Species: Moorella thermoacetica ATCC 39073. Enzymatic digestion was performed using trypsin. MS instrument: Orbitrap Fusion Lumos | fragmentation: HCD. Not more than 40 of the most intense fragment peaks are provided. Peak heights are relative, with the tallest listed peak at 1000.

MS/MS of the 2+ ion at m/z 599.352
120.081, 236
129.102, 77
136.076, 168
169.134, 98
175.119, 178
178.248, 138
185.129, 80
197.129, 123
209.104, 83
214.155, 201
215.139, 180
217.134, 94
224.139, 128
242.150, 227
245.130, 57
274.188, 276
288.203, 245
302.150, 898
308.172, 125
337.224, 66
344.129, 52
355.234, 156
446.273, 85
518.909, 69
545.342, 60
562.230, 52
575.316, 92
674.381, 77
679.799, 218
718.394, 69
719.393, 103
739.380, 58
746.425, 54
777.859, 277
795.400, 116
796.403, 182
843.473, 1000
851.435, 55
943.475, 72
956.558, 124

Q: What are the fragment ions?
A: 175.12 (y1 +R), 274.19 (y2 +V), 746.43 (y6), 843.47 (y7 +P), 956.56 (y8 +I), 242.15 (b2 +QL), 355.23 (b3 +I), 224.14 (b2-H2O), 337.22 (b3-H2O), 214.16 (a2), 120.08 (immonium F)

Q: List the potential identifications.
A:
#1 QLIPFPIDVR [98%]